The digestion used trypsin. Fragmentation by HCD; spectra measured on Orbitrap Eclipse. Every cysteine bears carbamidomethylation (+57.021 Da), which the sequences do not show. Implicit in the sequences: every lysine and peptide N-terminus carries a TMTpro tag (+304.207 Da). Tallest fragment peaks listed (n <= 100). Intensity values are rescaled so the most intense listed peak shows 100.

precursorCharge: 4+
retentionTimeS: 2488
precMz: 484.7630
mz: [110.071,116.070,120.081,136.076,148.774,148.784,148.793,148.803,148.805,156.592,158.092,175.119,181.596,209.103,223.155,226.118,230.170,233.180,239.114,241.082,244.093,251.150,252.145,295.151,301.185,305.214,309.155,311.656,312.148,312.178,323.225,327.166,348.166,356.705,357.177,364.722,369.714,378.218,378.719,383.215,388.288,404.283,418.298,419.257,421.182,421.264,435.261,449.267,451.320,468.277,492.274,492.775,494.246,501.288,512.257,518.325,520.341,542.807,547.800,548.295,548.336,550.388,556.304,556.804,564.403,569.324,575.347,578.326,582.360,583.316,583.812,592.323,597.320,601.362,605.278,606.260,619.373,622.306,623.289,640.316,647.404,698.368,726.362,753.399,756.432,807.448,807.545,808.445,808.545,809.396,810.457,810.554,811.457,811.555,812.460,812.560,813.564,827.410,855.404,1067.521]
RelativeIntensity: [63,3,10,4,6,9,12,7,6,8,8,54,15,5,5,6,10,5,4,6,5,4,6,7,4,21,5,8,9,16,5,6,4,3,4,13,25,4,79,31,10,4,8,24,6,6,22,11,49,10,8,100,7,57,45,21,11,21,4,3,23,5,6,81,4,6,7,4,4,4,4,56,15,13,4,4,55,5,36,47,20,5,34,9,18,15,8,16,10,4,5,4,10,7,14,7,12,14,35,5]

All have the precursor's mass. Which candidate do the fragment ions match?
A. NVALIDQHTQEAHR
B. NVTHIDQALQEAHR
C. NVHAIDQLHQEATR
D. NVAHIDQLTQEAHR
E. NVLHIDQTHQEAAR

B = NVTHIDQALQEAHR. Per candidate, the matched b and y ions number 8 for A, 17 for B, 3 for C, 8 for D and 3 for E.

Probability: 99%
What each peak is: 110.071 [imm. H]; 156.592 [y2²⁺]; 158.092 [y1-NH3]; 175.119 [y1]; 209.103 [internal AH]; 223.155 [internal HI-CO]; 239.114 [internal TH]; 244.093 [internal DQ]; 251.150 [internal HI]; 295.151 [y2-NH3]; 305.214 [intact tag]; 311.656 [y5-H2O²⁺]; 312.148 [y5-NH3²⁺]; 312.178 [y2]; 357.177 [internal IDQ]; 369.714 [b4-H2O²⁺]; 378.719 [b4²⁺]; 383.215 [y3]; 419.257 [b1]; 435.261 [b5²⁺]; 492.775 [b6²⁺]; 494.246 [y4-H2O]; 512.257 [y4]; 518.325 [b2]; 547.800 [b7-H2O²⁺]; 548.295 [b7-NH3²⁺]; 556.804 [b7²⁺]; 583.316 [b8-H2O²⁺]; 583.812 [b8-NH3²⁺]; 592.323 [b8²⁺]; 601.362 [b3-H2O]; 619.373 [b3]; 622.306 [y5-H2O]; 623.289 [y5-NH3]; 640.316 [y5]; 753.399 [y6]; 756.432 [b4]; 1067.521 [y9]